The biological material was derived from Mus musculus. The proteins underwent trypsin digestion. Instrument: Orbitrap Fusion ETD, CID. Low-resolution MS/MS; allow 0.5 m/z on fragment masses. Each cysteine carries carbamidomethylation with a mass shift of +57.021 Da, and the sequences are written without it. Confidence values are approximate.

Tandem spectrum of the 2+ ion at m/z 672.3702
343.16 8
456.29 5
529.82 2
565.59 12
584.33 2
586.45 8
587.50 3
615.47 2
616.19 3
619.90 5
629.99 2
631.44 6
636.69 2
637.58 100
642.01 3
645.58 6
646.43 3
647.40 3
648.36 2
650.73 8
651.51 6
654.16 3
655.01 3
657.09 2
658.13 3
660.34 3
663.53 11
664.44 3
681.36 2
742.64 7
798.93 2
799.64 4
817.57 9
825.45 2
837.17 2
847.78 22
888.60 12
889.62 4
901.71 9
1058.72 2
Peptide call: [+43.0058]-ELGIAGLYLHSK (90%)
Modified residues: carbamylation on the N-terminus; Chemical formula: C61H98N16O18; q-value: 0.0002; Precursor neutral mass: 1342.726 Da; Stretches of unproven order: Y8-K12
What each peak is: 647.40 y5, 817.57 y7, 888.60 y8, 1058.72 y10, 529.82 y10^2, 586.45 y11^2, 343.16 b3, 456.29 b4, 584.33 b6, 663.53 parent-H2O^2, 889.62 y8 13C